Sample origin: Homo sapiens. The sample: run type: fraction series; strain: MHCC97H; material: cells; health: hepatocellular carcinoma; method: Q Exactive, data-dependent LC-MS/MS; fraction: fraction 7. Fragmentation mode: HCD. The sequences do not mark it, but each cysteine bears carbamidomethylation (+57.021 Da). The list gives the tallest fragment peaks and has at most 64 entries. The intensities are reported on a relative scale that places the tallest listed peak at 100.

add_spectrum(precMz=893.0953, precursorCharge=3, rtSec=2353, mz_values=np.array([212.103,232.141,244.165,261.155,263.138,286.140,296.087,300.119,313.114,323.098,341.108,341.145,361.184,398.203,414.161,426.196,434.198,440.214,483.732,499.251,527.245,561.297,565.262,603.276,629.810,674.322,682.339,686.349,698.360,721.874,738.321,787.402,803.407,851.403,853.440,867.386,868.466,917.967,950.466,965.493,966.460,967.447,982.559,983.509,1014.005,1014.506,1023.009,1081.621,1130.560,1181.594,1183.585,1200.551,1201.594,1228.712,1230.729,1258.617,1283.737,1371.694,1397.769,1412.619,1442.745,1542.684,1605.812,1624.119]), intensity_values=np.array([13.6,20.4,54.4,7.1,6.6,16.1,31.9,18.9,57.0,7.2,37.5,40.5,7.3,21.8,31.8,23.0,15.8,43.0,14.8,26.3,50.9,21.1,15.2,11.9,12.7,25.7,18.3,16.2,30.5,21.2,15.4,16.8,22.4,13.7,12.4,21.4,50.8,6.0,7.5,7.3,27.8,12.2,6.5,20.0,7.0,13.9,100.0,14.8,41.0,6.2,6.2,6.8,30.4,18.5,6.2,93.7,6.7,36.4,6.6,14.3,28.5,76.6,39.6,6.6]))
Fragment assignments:
232.14,y2 +GR
361.18,y3 +E
561.30,y5 +TV
698.36,y6 +H
868.47,y8 +GL
1130.56,y10 +FD
1201.59,y11 +A
1258.62,y12 +G
629.81,y12²⁺
1371.69,y13 +L
686.35,y13²⁺
1442.75,y14 +A
721.87,y14²⁺
1605.81,y15 +Y
803.41,y15²⁺
1023.01,y19²⁺
965.49,y9-H2O
966.46,y9-NH3
483.73,y9-NH3²⁺
1183.59,y11-H2O
1014.01,y19-H2O²⁺
1014.51,y19-NH3²⁺
212.10,int(PN)
263.14,int(VY)
286.14,int(DGL)
341.15,int(PNE)
440.21,int(PNEV)
603.28,int(PNEVY)
Peptide candidates: {"(ac)-M(ox)SENIPNEVYALGAFDGLHTVEGR": "probable, 90%"}
Mods: acetylation on the N-terminus and oxidation on M1
Chemical formula: C116H177N31O40S
Monoisotopic mass: 2676.2490 Da
Matched intensity: 51%
Cleavages seen: 12 of 23
From protein: Pantetheinase (VNN1, O95497)
Location: 369-392
Taxon: Homo sapiens
Order taken from the database: M1-I5, P6-V9, F15-D16, G17-L18, T20-V21, G23-R24